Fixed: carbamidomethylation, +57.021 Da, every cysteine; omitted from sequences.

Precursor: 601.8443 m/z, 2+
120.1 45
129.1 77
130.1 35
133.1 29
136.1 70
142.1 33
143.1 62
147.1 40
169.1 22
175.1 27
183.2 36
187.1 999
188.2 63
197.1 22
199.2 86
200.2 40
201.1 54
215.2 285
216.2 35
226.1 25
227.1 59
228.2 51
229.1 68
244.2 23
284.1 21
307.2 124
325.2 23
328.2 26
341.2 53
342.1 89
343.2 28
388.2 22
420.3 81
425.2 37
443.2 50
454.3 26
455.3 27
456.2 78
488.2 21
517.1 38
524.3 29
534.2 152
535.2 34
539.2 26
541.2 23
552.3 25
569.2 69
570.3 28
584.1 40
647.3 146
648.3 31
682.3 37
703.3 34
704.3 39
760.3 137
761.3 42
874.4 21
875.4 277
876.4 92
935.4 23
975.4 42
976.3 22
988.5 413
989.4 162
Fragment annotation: 129.1 y1-H2O+, 147.1 y1+, 187.1 a2+, 197.1 b2-H2O+, 215.2 b2+, 307.2 y2+, 328.2 b3+, 420.3 y3+, 425.2 b4-H2O+, 443.2 b4+, 534.2 y4+, 535.2 y4+ M+1, 647.3 y5+, 648.3 y5+ M+1, 760.3 y6+, 761.3 y6+ M+1, 875.4 y7+, 876.4 y7+ M+1, 988.5 y8+, 989.4 y8+ M+1
Best match: TIIDIINLCK
Confidence: 99%
Mods: only the fixed ones
Molecular formula: C53H95N13O16S
Calculated mass: 1201.6740 Da
Precursor mass error: +0.0 ppm

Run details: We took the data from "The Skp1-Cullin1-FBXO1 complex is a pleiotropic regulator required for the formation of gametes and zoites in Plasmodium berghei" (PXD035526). Taxon: Plasmodium berghei anka. Conditions of this sample: strain: ANKA; extract: anti-HA co-immunoprecipitation. Expect fragment mass errors of up to 0.5 m/z.